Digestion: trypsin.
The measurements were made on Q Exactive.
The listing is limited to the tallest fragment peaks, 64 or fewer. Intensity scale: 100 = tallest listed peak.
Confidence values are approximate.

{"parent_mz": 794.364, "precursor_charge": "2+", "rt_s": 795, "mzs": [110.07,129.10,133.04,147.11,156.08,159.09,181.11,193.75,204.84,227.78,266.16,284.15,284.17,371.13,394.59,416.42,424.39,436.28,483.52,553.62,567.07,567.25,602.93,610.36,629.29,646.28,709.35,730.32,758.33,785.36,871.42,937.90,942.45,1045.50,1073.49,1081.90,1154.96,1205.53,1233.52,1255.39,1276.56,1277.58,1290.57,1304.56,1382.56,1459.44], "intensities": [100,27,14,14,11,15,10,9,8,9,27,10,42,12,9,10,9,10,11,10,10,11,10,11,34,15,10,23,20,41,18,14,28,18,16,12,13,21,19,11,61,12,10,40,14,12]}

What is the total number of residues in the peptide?
Peptide length = 13 residues.

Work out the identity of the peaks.
147.11: y1+; 284.17: y2+; 646.28: y5+; 629.29: b5+; 758.33: b6+; 871.42: b7+; 942.45: b8+; 1073.49: b9+; 1233.52: b10+; 1304.56: b11+; 129.10: y1-H2O+; 266.16: y2-H2O+; 1045.50: a9+; 1205.53: a10+; 1276.56: a11+; 785.36: parent-H2O++; 110.07: imm. H; 133.04: imm. C(cam)

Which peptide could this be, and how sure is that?
VREEDEIAMC(cam)AHK - high, 98%

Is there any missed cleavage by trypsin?
missed=1; after R2.